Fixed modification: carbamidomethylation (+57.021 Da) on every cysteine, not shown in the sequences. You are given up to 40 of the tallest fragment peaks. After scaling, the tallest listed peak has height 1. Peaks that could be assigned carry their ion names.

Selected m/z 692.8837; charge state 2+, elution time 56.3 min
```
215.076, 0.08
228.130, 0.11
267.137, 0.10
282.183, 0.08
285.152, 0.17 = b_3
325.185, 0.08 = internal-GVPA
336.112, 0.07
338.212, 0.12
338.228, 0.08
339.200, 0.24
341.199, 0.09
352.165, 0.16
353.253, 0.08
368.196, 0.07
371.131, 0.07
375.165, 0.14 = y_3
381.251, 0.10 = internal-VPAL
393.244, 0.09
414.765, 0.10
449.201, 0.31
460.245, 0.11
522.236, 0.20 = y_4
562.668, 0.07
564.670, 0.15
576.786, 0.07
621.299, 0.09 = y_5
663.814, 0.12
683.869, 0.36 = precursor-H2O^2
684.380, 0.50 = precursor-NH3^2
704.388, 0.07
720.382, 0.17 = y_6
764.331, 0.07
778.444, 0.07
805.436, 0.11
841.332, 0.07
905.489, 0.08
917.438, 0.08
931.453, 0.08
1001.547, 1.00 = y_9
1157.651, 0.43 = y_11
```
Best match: QVGVPALVVFMN(-17.03)K
Confidence in the match: favoured, 70%

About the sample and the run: The sample was taken from Caulobacter vibrioides NA1000. Recorded for this sample: strain: NA1000; medium: PYE. The digest was prepared with trypsin. These spectra were measured on timsTOF Pro.